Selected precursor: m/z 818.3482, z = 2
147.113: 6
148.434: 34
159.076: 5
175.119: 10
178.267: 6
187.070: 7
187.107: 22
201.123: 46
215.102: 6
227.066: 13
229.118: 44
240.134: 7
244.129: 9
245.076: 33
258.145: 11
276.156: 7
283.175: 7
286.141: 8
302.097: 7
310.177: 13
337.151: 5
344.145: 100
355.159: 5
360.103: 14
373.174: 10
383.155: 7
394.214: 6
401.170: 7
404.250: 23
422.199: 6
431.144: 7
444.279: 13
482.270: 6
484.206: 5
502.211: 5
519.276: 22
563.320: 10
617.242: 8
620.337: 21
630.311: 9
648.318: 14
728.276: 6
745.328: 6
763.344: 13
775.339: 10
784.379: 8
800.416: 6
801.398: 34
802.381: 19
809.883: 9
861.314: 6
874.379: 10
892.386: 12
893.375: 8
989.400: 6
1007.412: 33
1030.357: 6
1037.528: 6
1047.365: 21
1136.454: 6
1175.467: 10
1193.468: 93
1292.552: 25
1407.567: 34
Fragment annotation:
y1: 147.113
int GE-CO: 159.076
int GE: 187.070
int DV-CO: 187.107
a2: 201.123
int DV: 215.102
int ED-H2O: 227.066
b2: 229.118
int DK: 244.129
int ED: 245.076
y2-H2O: 258.145
y2: 276.156
int VGE: 286.141
int GED: 302.097
b3: 344.145
int EDK-H2O: 355.159
int DED: 360.103
int EDK: 373.174
y3: 404.250
int EDKE: 502.211
y4: 519.276
y5-H2O: 630.311
y5: 648.318
y6-H2O: 745.328
y6: 763.344
y7-H2O: 874.379
y7: 892.386
y8-H2O: 989.400
y8: 1007.412
y9: 1136.454
y10-H2O: 1175.467
y10: 1193.468
y11: 1292.552
y12: 1407.567
Interpretation: VEDVGEDEDEDKEK (99%)
Mods: none; Cleavages seen: 12 of 13; Measured neutral mass: 1634.682 Da; Order taken from the database: V1-E2

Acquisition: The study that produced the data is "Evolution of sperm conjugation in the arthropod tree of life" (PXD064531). Sample details: organism: Cuerna striata; material: spermatostyles (pooled from several males); extract: SDS-PAGE gel slice, in-gel tryptic digest; fraction: gel slice 3. Enzyme: trypsin. Measured on Orbitrap Fusion Lumos.